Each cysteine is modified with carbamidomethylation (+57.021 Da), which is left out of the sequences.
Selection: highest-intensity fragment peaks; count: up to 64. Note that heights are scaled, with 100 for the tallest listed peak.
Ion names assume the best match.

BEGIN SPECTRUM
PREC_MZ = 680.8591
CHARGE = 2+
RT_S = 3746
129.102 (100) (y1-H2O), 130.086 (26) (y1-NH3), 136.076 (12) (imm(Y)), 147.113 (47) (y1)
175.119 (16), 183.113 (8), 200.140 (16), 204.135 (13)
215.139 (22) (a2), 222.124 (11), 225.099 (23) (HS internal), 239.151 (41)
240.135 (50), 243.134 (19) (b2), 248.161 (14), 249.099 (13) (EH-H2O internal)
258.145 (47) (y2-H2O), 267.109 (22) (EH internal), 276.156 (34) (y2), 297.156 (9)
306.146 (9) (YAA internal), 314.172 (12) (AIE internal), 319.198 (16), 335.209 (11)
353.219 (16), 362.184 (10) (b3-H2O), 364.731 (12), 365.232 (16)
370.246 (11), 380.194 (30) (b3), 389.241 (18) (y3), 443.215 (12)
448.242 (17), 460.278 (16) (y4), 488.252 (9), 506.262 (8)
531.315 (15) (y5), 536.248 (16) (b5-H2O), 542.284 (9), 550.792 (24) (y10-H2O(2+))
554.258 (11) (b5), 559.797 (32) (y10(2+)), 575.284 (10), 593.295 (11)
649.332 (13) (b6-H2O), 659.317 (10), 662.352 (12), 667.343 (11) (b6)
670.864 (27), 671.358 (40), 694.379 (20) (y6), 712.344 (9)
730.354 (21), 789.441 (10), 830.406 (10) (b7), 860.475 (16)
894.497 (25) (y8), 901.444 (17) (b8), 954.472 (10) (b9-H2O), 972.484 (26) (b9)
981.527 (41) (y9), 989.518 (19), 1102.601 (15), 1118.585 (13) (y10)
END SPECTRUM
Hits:
1. IEHSSIYAAIEK	secure, 99%
Modified residues: none; Chemical formula: C61H97N15O20; Monoisotopic mass: 1359.7034 Da; Cleavages seen: 10 of 11; Protein: Replicative DNA helicase (dnaB, D5RCV0); Location: 45-56; Organism: Fusobacterium nucleatum; Observed mass: 1359.704 Da
Probably co-isolated: QKIEAELVEATK (2+), giving 248.161 (y2), 319.198 (y3), 370.246 (b3), 448.242 (y4), 789.441 (y7), 860.475 (y8), 989.518 (y9), 1102.601 (y10)

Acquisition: The sample was prepared from Fusobacterium nucleatum subsp. nucleatum ATCC 23726. Experimental condition: strain: ATCC 23726; material: cells; genome: NZ_CP028109.1. Protein cleavage by trypsin. The spectra come from Orbitrap Fusion, and fragmentation was by HCD.